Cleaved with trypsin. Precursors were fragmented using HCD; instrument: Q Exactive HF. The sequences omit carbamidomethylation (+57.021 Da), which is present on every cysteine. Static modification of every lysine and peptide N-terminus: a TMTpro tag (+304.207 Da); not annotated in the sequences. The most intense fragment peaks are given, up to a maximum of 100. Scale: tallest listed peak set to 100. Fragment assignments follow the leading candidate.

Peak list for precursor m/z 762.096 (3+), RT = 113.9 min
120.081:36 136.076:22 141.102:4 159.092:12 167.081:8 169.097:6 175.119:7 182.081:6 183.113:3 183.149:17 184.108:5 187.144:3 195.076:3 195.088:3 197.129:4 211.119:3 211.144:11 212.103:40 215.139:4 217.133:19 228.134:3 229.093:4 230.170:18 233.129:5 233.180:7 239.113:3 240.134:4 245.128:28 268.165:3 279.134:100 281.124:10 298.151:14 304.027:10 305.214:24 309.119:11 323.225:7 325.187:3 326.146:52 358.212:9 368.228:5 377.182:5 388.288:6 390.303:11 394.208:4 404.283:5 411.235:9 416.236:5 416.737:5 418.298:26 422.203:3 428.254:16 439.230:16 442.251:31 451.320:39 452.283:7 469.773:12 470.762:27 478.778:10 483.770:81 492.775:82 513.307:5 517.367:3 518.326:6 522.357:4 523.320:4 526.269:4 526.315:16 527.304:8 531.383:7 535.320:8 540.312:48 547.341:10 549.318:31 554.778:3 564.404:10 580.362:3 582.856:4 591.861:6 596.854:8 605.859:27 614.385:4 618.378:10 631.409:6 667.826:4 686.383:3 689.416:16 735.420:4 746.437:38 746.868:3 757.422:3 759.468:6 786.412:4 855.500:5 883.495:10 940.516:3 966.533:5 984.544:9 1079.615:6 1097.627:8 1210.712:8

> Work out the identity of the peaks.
{"120.081": "F immonium", "136.076": "Y immonium", "182.081": "y1", "183.149": "internal-IP-CO", "184.108": "internal-PN-CO", "187.144": "internal-TL-CO", "195.088": "internal-GH", "197.129": "internal-TL-H2O", "211.119": "internal-HT-CO", "211.144": "internal-IP", "212.103": "internal-PN", "215.139": "internal-TL", "217.133": "internal-PF-CO", "228.134": "internal-NI", "229.093": "internal-NN", "239.113": "internal-HT", "245.128": "internal-PF", "279.134": "y2", "305.214": "intact tag", "325.187": "internal-LPN", "326.146": "internal-PNN", "358.212": "internal-IPF", "390.303": "a1", "418.298": "b1", "439.230": "internal-LPNN", "442.251": "b6^2+", "483.770": "b7-H2O^2+", "492.775": "b7^2+", "540.312": "b8-H2O^2+", "547.341": "b2", "549.318": "b8^2+", "596.854": "b9-H2O^2+", "605.859": "b9^2+", "618.378": "b3", "689.416": "b4", "746.437": "b5", "855.500": "a6", "883.495": "b6", "966.533": "b7-H2O", "984.544": "b7", "1079.615": "b8-H2O", "1097.627": "b8", "1210.712": "b9"}

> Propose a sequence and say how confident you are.
LEAAGHTLIPFLPNNIPY (prob. 99%)

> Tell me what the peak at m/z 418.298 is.
Ion b1 is the peak at m/z 418.298: the first residue (L), charge 1+.

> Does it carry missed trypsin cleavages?
It has none.

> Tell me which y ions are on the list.
y1 and y2.

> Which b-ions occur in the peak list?
b1, b2, b3, b4, b5, b6, b7, b8 and b9.